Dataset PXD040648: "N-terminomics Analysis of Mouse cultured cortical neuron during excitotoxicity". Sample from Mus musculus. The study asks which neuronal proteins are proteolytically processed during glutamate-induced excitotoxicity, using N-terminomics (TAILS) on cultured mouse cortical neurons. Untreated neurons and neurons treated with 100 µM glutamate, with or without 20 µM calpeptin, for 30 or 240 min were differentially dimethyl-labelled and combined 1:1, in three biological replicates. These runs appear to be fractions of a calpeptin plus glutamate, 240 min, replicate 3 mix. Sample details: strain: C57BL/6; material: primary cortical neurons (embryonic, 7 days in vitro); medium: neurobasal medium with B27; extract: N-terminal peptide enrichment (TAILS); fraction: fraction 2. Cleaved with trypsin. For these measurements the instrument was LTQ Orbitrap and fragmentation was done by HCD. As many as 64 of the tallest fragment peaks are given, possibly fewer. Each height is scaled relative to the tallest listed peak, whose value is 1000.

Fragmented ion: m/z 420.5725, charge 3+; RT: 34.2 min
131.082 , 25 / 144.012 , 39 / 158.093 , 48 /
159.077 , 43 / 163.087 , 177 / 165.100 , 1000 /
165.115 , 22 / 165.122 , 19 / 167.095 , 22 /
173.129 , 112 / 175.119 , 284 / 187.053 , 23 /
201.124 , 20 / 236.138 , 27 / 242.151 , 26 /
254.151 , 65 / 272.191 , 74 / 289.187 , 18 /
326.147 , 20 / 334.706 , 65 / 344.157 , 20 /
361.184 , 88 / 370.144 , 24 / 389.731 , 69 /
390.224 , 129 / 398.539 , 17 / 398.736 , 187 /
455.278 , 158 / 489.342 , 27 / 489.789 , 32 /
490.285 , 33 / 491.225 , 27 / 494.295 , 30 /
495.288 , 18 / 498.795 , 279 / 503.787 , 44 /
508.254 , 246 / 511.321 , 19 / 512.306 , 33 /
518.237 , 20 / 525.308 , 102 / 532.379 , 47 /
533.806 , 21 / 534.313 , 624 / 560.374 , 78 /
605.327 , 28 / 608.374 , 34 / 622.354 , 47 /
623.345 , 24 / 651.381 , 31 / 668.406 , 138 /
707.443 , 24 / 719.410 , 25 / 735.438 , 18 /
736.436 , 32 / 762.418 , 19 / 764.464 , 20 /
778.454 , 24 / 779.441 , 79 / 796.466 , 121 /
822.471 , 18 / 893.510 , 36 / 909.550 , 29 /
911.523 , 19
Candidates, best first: {"(+32.06)-C(+57.02)ASIQK(+32.06)FGER": "45%", "(+32.06)-C(+57.02)ASLQK(+32.06)FGER": "45%"}
Mass alone cannot separate the I and L versions.
Precursor neutral mass: 1258.696 Da
Peak identities under the best match: y1 175.12, y3 361.18, y4 508.25, y5 668.41, y5^2+ 334.71, y6 796.47, y6^2+ 398.74, y7 909.55, y7^2+ 455.28, y8^2+ 498.80, y9^2+ 534.31, y1-NH3 158.09, y3-NH3 344.16, y4-NH3 491.23, y5-NH3 651.38, y6-H2O 778.45, y6-NH3 779.44, y6-H2O^2+ 389.73, y6-NH3^2+ 390.22, y8-H2O^2+ 489.79, y8-NH3^2+ 490.29, y9-H2O^2+ 525.31, b6-NH3 735.44, a1 165.10, a2 236.14, internal AS-CO 131.08, internal AS 159.08, internal SI-CO 173.13, internal SI 201.12, internal IQ 242.15, internal K(+32.06)FGE 494.30